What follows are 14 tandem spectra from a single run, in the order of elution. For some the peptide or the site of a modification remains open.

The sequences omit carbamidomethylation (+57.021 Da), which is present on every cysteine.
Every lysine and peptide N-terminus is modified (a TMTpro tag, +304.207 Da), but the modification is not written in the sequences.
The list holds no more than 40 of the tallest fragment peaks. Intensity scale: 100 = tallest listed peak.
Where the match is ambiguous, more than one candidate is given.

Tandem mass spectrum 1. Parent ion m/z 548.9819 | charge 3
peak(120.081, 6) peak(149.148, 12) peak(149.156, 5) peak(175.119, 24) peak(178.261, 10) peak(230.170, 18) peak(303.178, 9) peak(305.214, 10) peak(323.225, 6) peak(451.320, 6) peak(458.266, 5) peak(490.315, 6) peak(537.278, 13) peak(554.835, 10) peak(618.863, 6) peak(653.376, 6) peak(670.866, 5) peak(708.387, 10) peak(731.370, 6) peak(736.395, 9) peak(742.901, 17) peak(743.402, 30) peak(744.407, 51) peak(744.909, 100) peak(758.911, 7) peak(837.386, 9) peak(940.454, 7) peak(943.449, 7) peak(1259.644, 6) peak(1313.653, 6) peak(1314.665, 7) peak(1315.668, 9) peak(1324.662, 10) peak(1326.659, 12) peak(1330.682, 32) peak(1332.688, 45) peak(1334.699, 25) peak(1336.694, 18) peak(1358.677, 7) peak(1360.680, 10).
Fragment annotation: 175.119 (y1), 537.278 (y4), 837.386 (y7), 490.315 (b4^2), 554.835 (b5^2), 618.863 (b6^2), 653.376 (b7-H2O^2), 120.081 (imm(F)), 305.214 (cleaved tag)
Top candidate: AKGNEQSFR, probability 90%

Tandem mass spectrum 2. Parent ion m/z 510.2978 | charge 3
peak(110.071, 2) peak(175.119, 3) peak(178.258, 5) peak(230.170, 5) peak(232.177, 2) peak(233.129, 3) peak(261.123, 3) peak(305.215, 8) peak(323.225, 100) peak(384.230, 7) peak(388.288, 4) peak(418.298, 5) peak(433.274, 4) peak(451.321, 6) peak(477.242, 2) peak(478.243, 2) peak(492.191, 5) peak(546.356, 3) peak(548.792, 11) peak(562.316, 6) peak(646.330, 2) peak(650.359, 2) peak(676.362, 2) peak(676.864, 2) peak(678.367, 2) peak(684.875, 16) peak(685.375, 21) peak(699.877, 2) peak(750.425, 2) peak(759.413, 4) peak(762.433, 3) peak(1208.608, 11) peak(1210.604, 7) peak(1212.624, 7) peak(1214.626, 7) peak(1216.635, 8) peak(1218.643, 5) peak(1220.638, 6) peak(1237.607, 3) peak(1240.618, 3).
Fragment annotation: 451.321 (y1), 384.230 (y3^2), 418.298 (b1), 546.356 (b2), 762.433 (b4), 750.425 (y3-NH3), 305.215 (cleaved tag)
Top candidate: LQSECRK, probability 90%

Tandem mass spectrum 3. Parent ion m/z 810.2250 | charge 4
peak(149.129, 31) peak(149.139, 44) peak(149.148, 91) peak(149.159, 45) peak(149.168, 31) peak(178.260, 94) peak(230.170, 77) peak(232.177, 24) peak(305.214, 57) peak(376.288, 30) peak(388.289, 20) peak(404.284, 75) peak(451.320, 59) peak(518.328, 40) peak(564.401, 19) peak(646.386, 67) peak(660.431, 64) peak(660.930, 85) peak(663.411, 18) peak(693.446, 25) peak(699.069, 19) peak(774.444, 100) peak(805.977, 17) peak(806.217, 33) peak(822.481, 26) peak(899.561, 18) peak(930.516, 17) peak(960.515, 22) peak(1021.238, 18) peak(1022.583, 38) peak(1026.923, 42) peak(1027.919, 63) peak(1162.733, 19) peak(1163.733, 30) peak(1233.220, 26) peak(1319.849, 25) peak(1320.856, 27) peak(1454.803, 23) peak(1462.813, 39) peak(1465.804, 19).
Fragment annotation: 451.320 (y1), 564.401 (y2), 693.446 (y3), 1319.849 (y6), 660.431 (y6^2), 404.284 (b1), 518.328 (b2), 646.386 (b3), 774.444 (b4), 376.288 (a1), 305.214 (cleaved tag), 660.930 (y6^2 isotope), 1320.856 (y6 isotope)
Top candidate: VNQQPNANDKNSPPKEIK, probability 90%

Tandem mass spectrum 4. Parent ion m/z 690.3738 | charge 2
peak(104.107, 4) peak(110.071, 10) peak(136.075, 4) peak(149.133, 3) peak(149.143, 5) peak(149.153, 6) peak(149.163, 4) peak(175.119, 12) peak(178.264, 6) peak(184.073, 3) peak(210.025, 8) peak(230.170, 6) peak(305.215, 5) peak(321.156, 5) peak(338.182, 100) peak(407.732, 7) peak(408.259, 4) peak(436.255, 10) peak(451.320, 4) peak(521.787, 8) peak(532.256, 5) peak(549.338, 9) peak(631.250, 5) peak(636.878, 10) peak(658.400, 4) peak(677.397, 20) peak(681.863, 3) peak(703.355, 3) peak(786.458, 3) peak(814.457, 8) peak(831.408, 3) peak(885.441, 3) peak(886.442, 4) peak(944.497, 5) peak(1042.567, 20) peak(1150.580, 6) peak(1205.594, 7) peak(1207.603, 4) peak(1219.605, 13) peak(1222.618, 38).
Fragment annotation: 175.119 (y1), 338.182 (y2), 703.355 (y5), 831.408 (y6), 944.497 (y7), 436.255 (b1), 549.338 (b2), 677.397 (b3), 814.457 (b4), 407.732 (b4^2), 1042.567 (b6), 521.787 (b6^2), 321.156 (y2-NH3), 408.259 (a1), 786.458 (a4), 681.863 (precursor-NH3^2), 110.071 (imm(H)), 136.075 (imm(Y)), 305.215 (cleaved tag)
Top candidate: MLQHIDYR, probability 99%

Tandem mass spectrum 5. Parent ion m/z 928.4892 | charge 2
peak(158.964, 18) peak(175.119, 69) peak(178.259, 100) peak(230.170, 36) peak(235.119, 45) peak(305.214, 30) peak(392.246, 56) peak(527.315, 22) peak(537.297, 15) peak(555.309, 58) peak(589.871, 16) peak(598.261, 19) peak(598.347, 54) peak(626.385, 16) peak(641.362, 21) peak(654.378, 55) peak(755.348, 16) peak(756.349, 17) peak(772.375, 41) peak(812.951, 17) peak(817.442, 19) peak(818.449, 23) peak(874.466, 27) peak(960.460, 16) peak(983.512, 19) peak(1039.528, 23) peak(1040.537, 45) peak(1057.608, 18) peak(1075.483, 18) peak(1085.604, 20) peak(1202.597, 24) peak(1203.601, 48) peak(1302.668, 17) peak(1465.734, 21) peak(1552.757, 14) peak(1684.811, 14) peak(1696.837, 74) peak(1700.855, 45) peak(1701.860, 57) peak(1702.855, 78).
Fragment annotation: 175.119 (y1), 772.375 (y6), 1039.528 (y9), 1202.597 (y10), 392.246 (b1), 555.309 (b2), 654.378 (b3), 817.442 (b4), 874.466 (b5), 755.348 (y6-NH3), 537.297 (b2-H2O), 527.315 (a2), 626.385 (a3), 598.261 (internal PHTFD), 305.214 (cleaved tag)
Top candidate: SYVYGPIPHTFDR, probability 99%

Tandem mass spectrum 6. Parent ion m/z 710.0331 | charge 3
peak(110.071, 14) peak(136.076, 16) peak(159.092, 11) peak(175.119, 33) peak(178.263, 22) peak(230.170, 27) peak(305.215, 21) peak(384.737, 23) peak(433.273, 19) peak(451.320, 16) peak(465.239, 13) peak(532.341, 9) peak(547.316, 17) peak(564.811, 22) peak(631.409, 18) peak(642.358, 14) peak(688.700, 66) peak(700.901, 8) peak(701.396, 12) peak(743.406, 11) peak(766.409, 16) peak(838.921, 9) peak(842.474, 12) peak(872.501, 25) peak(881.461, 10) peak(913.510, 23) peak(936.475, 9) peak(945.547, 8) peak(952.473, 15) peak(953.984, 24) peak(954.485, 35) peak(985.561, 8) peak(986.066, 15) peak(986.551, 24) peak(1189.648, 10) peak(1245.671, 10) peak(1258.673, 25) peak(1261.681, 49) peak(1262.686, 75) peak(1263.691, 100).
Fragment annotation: 175.119 (y1), 564.811 (y6^2), 838.921 (y12^2), 936.475 (b7-CH4SO), 688.700 (precursor-CH4SO^3), 305.215 (cleaved tag)
Top candidate: M[+15.9949]AGSAFDFENMKR, probability 90%

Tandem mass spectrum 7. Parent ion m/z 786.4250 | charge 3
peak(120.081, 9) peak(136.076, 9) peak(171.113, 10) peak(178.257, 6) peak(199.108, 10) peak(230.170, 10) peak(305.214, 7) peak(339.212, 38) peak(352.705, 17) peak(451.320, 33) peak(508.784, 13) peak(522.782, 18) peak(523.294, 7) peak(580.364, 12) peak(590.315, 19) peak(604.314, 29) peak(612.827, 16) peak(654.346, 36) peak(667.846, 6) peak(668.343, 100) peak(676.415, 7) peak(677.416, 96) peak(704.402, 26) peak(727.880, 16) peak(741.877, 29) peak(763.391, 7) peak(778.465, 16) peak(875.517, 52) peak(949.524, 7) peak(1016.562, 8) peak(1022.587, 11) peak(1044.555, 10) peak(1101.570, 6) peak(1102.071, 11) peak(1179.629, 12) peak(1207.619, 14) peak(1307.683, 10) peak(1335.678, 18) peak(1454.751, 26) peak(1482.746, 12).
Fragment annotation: 451.320 (y1), 580.364 (y2), 677.416 (y3), 339.212 (y3^2), 778.465 (y4), 875.517 (y5), 1022.587 (y6), 704.402 (b4), 352.705 (b4^2), 1044.555 (b7), 522.782 (b7^2), 1207.619 (b8), 604.314 (b8^2), 1335.678 (b9), 668.343 (b9^2), 1482.746 (b10), 741.877 (b10^2), 1016.562 (a7), 1179.629 (a8), 1307.683 (a9), 1454.751 (a10), 171.113 (internal PT-CO), 199.108 (internal PT), 120.081 (imm(F)), 136.076 (imm(Y)), 305.214 (cleaved tag)
Top candidate: ARGDGPWYQFPTPEK, probability 99%

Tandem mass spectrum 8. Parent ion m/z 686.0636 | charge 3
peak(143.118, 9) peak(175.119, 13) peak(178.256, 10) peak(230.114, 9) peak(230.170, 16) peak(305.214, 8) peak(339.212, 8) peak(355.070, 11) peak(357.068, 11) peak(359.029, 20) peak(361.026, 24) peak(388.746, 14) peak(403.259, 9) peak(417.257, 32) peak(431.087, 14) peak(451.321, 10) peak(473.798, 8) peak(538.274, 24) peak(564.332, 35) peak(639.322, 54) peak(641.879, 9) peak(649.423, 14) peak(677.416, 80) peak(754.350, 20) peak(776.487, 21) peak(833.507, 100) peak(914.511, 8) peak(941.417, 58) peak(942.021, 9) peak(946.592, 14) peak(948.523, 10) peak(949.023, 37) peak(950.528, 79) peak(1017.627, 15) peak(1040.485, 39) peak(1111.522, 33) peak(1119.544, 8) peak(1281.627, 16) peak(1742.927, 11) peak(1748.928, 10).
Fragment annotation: 175.119 (y1), 1119.544 (y10), 641.879 (b6^2), 305.214 (cleaved tag)
Top candidate: SKLESELANFGPR, probability 80% / ILTNSLIQRCGAIHR, probability 5%

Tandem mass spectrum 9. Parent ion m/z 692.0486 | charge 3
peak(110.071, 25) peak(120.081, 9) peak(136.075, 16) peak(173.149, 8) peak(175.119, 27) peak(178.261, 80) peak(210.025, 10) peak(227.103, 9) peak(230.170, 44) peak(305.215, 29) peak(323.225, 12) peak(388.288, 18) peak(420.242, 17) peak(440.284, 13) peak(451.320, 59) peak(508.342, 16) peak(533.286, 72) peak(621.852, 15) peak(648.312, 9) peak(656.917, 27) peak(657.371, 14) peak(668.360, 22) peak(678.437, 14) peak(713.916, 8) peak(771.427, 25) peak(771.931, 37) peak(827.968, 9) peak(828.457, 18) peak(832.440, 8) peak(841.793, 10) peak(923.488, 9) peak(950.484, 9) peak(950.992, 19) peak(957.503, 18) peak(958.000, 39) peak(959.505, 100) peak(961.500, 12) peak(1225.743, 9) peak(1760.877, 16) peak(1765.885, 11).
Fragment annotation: 175.119 (y1), 533.286 (y4), 648.312 (y5), 832.440 (y7), 420.242 (b1), 621.852 (b5^2), 657.371 (b6^2), 713.916 (b7^2), 771.427 (b8^2), 827.968 (b9^2), 120.081 (imm(F)), 305.215 (cleaved tag), 771.931 (b8^2 isotope)
Top candidate: DKFNEALDIMNR, probability 99%

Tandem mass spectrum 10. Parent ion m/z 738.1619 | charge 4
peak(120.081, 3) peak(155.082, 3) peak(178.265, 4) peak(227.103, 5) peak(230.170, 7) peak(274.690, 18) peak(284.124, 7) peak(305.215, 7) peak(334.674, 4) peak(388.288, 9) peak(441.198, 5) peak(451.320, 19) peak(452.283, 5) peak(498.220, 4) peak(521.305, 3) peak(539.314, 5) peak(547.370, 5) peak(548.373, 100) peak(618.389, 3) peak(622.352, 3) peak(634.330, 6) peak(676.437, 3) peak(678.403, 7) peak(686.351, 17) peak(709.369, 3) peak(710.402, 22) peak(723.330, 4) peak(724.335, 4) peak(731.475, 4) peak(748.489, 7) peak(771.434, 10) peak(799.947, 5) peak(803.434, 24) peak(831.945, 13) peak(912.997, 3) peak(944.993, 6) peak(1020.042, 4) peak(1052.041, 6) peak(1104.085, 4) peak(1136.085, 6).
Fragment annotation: 451.320 (y1), 548.373 (y2), 274.690 (y2^2), 748.489 (y4), 452.283 (b1), 539.314 (b2), 686.351 (b3), 710.402 (b7^2), 803.434 (b9^2), 831.945 (b10^2), 944.993 (b12^2), 1052.041 (b14^2), 521.305 (b2-H2O), 622.352 (b3-CH4SO), 1136.085 (b16-H2O^2), 155.082 (internal PG), 227.103 (internal PE), 284.124 (internal EGP), 441.198 (internal PEVD), 120.081 (imm(F)), 305.215 (cleaved tag)
Top candidate: FSM[+15.9949]PGFKGEGPEVDVSLPK, probability 99%

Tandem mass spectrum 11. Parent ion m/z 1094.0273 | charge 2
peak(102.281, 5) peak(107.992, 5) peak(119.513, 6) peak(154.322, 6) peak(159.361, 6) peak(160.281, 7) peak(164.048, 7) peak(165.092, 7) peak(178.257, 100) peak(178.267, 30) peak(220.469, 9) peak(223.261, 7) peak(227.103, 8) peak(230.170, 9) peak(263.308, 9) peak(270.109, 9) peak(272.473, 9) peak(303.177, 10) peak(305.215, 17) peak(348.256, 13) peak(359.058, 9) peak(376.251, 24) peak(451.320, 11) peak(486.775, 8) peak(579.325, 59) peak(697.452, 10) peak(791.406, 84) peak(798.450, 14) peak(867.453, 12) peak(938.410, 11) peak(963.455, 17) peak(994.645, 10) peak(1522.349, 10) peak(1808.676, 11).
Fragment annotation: 579.325 (y5), 791.406 (y7), 963.455 (y9), 376.251 (b1), 867.453 (b5), 348.256 (a1), 270.109 (internal GDP), 305.215 (cleaved tag)
Top candidate: ASQEFLEDGDPDGLFSR, probability 90%

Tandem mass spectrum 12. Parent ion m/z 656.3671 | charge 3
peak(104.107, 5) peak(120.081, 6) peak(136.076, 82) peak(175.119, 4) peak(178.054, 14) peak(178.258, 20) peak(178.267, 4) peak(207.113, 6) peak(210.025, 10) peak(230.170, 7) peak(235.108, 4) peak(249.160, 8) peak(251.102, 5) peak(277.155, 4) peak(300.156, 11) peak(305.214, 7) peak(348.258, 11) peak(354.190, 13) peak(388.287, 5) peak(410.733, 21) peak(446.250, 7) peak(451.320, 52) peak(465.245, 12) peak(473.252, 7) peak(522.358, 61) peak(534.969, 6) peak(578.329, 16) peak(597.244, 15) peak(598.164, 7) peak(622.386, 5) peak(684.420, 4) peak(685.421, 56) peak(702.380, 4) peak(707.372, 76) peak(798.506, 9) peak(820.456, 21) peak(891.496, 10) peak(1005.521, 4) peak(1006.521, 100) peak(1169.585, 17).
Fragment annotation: 451.320 (y1), 522.358 (y2), 685.421 (y3), 798.506 (y4), 465.245 (b1), 578.329 (b2), 707.372 (b3), 820.456 (b4), 891.496 (b5), 1006.521 (b6), 1169.585 (b7), 207.113 (internal YA-CO), 235.108 (internal YA), 249.160 (internal YL-CO), 277.155 (internal YL), 300.156 (internal LAD), 136.076 (imm(Y)), 305.214 (cleaved tag)
Top candidate: CLELADYLYAK, probability 99%

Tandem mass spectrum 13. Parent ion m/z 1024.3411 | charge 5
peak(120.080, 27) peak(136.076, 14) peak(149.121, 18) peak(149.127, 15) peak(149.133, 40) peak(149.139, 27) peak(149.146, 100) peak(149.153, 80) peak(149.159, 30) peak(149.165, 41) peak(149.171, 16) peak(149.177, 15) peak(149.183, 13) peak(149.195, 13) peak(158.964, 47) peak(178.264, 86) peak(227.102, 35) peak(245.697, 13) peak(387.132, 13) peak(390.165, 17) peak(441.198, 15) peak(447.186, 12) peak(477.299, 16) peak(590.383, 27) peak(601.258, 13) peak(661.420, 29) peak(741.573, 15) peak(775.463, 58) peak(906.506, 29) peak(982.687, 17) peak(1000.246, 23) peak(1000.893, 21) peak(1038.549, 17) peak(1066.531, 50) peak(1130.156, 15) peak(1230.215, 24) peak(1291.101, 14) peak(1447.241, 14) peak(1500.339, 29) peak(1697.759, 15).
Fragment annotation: 982.687 (y3), 477.299 (b2), 590.383 (b3), 661.420 (b4), 775.463 (b5), 906.506 (b6), 1066.531 (b7), 387.132 (internal CPE), 390.165 (internal PEY), 441.198 (internal PVDE), 447.186 (internal PEYG), 120.080 (imm(F)), 136.076 (imm(Y))
Top candidate: ATIANMCPEYGATAAFFPVDEVSIAYLLQTGREEDKVK, probability 60%

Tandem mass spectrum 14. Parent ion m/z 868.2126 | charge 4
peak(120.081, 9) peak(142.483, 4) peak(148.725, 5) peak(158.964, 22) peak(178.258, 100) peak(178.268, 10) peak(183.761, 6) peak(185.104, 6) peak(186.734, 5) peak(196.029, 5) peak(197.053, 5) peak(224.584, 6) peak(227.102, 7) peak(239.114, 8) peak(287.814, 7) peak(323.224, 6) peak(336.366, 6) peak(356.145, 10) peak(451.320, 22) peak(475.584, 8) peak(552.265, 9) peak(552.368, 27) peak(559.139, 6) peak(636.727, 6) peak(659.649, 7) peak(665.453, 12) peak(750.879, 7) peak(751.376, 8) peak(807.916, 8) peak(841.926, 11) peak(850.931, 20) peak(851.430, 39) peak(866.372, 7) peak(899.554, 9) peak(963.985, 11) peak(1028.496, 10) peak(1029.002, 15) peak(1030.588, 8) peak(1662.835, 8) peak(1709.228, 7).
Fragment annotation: 451.320 (y1), 552.368 (y2), 665.453 (y3), 899.554 (y5), 1030.588 (y6), 750.879 (b11^2), 850.931 (b13^2), 963.985 (b15^2), 1028.496 (b16^2), 841.926 (b13-H2O^2), 356.145 (internal PEE), 120.081 (imm(F)), 751.376 (b11^2 isotope), 851.430 (b13^2 isotope), 1029.002 (b16^2 isotope)
Top candidate: THPSQSQPFADLSPEELTAVMSFLTK, probability 90%

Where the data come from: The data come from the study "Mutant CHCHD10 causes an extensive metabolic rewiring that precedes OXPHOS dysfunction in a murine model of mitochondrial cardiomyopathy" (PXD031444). The sample material stems from Mus musculus. The study asks how mutant CHCHD10 drives metabolic rewiring and the mitochondrial integrated stress response in the heart before bioenergetic failure. Heart tissue from CHCHD10 knock-in mutant mice and wild-type controls was profiled by proteomics. Sample conditions: material: heart. The enzyme used for digestion was trypsin. Run on Orbitrap Fusion Lumos, fragmented with HCD.